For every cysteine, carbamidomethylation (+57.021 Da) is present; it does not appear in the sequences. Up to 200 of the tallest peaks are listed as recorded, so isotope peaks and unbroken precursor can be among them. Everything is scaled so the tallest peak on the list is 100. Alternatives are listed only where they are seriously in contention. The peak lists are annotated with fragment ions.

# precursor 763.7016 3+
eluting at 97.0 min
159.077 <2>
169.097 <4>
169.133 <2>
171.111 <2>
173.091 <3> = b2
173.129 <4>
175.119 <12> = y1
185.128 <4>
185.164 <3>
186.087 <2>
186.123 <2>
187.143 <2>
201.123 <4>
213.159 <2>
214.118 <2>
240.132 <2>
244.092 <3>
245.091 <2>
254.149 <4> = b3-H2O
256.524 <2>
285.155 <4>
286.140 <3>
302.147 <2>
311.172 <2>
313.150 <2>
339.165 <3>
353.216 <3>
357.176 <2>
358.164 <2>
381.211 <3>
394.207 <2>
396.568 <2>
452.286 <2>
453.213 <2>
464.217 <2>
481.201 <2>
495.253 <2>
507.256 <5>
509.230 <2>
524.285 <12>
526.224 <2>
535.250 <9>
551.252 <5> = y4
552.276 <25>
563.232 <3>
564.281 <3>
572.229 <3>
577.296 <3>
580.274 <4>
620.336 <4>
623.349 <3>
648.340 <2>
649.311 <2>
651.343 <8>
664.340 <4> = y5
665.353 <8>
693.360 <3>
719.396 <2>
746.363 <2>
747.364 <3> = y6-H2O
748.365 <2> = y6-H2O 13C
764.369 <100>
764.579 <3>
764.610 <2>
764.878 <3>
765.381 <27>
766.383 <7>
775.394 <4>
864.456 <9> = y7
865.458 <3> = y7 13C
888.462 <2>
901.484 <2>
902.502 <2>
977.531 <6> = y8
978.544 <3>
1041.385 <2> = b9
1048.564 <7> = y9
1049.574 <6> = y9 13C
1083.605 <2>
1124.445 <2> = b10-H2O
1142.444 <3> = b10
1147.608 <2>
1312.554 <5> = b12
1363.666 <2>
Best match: ATVNCDQHDTVALVTLNFDR (prob. 0.90)
Mods: only the fixed ones; Monoisotopic mass: 2288.0855 Da; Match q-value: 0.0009; Order taken from the database: A1-T2, V3-D9, V14-T15, N17-D19

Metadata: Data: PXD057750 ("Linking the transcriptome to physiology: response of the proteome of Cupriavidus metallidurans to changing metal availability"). Material from Cupriavidus metallidurans CH34 was analysed. The sample: medium: Tris-buffered mineral salt medium with sodium gluconate. The digestion used trypsin. Mass spectrometer Orbitrap Exploris 480, fragmentation HCD.